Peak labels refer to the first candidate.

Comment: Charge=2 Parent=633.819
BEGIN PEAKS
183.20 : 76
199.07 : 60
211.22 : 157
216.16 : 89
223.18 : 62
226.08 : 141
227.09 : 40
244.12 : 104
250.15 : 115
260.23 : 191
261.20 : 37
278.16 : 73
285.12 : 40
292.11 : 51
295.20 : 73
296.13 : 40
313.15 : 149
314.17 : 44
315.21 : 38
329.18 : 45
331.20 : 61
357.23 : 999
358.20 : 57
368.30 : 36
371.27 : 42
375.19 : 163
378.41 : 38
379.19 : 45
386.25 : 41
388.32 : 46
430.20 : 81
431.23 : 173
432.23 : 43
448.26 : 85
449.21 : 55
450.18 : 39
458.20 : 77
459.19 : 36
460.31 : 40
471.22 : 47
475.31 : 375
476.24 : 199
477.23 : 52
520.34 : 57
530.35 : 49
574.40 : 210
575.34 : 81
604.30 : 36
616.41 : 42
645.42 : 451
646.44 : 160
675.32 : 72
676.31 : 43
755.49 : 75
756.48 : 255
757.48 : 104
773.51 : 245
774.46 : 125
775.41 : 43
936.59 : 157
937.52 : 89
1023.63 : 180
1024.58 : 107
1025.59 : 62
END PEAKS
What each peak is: 260.23 is y2+; 388.32 is y3+; 475.31 is y4+; 574.40 is y5+; 645.42 is y6+; 773.51 is y7+; 936.59 is y8+; 1023.63 is y9+; 244.12 is b2+; 331.20 is b3+; 371.27 is y3-NH3+; 458.20 is y4-NH3+; 755.49 is y7-H2O+; 756.48 is y7-NH3+; 226.08 is b2-H2O+; 313.15 is b3-H2O+; 604.30 is b5-H2O+; 675.32 is b6-H2O+; 216.16 is a2+; 575.34 is y5+ isotope; 646.44 is y6+ isotope; 757.48 is y7-NH3+ isotope; 774.46 is y7+ isotope; 937.52 is y8+ isotope; 1024.58 is y9+ isotope
Proposed sequence: ENSYQAVSQLK (prob. 99%)
Modified residues: none | Elemental formula: C54H87N15O20 | Matched intensity: 51% | Cleavages seen: 8 of 10 | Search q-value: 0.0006 | Measured neutral mass: 1265.623 Da

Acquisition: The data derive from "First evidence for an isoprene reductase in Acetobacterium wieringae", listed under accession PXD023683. Sample conditions: organism: enrichment culture (Acetobacterium wieringae and Comamonas sp.); material: cells; medium: H2/bicarbonate minimal medium; treatment: isoprene; time: 10 days. The proteins underwent trypsin digestion. Acquisition details: instrument Orbitrap Fusion Lumos, fragmentation HCD. Expect fragment mass errors of up to 0.5 m/z.